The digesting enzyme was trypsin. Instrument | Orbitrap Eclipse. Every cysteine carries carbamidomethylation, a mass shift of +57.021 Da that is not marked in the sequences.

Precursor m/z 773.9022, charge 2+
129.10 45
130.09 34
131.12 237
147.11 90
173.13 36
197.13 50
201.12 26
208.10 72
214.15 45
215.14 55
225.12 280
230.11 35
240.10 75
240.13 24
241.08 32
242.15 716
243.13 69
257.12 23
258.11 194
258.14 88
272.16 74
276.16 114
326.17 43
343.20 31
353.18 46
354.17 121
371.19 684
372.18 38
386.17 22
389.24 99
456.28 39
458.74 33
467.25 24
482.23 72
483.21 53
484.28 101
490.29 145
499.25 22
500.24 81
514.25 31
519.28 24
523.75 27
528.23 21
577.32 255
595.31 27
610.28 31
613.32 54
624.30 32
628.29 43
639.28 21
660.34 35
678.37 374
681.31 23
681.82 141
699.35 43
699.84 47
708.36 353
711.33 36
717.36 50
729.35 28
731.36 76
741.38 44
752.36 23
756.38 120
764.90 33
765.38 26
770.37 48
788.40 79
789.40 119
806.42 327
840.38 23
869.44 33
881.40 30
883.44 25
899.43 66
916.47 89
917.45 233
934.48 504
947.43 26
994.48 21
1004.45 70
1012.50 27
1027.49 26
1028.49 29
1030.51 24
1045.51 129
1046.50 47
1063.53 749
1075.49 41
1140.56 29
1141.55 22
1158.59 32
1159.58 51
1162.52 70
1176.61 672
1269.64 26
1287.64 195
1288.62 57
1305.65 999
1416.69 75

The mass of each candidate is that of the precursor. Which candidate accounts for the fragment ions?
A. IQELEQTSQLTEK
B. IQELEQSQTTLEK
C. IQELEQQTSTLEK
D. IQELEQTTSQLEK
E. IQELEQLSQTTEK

C
b and y ions with a match: 14 for A, 15 for B, 18 for C, 15 for D and 13 for E.

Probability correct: 99%
Fragment ions: 129.10 y1-H2O, 130.09 y1-NH3, 147.11 y1, 197.13 int TL-H2O, 214.15 a2, 215.14 int TL, 225.12 b2-NH3, 230.11 int QT, 240.10 int QE-H2O, 242.15 b2, 243.13 int EL, 257.12 int QQ, 258.11 int QE, 258.14 y2-H2O, 276.16 y2, 343.20 a3, 353.18 b3-H2O, 354.17 b3-NH3, 371.19 b3, 372.18 int ELE, 386.17 int EQQ, 389.24 y3, 456.28 a4, 458.74 y8-H2O^2, 467.25 b4-NH3, 484.28 b4, 490.29 y4, 499.25 int LEQQ, 500.24 int QELE, 523.75 y9-NH3^2, 577.32 y5, 595.31 b5-H2O, 613.32 b5, 678.37 y6, 708.36 y12-H2O^2, 717.36 y12^2, 741.38 b6, 764.90 p-H2O^2, 765.38 p-NH3^2, 789.40 y7-NH3, 806.42 y7, 869.44 b7, 916.47 y8-H2O, 917.45 y8-NH3, 934.48 y8, 1045.51 y9-H2O, 1046.50 y9-NH3, 1063.53 y9, 1140.56 b10-H2O, 1158.59 y10-H2O, 1159.58 y10-NH3, 1176.61 y10, 1287.64 y11-H2O, 1288.62 y11-NH3, 1305.65 y11, 1416.69 y12-NH3